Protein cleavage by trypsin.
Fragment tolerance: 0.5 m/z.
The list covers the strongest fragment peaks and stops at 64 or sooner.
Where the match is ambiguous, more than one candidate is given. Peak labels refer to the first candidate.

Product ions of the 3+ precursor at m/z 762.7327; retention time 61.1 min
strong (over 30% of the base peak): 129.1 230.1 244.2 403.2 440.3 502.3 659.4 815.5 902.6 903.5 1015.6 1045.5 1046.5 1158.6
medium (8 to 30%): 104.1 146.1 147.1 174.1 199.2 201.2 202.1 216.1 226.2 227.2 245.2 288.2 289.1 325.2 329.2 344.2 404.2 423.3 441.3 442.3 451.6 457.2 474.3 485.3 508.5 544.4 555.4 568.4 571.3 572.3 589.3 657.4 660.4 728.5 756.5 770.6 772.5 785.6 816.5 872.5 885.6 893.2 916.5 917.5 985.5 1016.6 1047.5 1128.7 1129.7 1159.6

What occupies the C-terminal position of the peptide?
Lysine, K.

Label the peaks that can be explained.
m/z 104.1: imm. M
m/z 129.1: y1-H2O
m/z 146.1: a1
m/z 174.1: b1
m/z 226.2: y2-H2O
m/z 244.2: y2
m/z 288.2: b2
m/z 325.2: y3-H2O
m/z 403.2: b3
m/z 404.2: b3 isotope
m/z 423.3: y4-NH3 or b7²⁺
m/z 440.3: y4
m/z 441.3: y4 isotope
m/z 474.3: a4
m/z 502.3: b4
m/z 508.5: y9²⁺
m/z 568.4: y5
m/z 589.3: b5
m/z 728.5: y6
m/z 785.6: y14²⁺
m/z 815.5: y7
m/z 816.5: y7 isotope
m/z 893.2: y16²⁺
m/z 902.6: y8
m/z 903.5: y8 isotope
m/z 916.5: b8
m/z 917.5: b8 isotope
m/z 1015.6: y9
m/z 1016.6: y9 isotope
m/z 1045.5: b9
m/z 1046.5: b9 isotope
m/z 1128.7: y10
m/z 1129.7: y10 isotope
m/z 1158.6: b10
m/z 1159.6: b10 isotope

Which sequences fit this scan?
(+42.01)-MNDVSQKAEILLSSC(+57.02)KPVPK
Confidence: 99%
Also possible: none found

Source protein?
Nexilin (Nexn, A0A0G2JEX1), residues 1 to 20.

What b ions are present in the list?
b1, b2, b3, b4, b5, b8, b9 and b10.

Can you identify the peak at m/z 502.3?
At m/z 502.3: b4, corresponding to the first 4 residues (MNDV), charge 1+.

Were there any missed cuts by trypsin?
The number of missed sites is 1: after K7.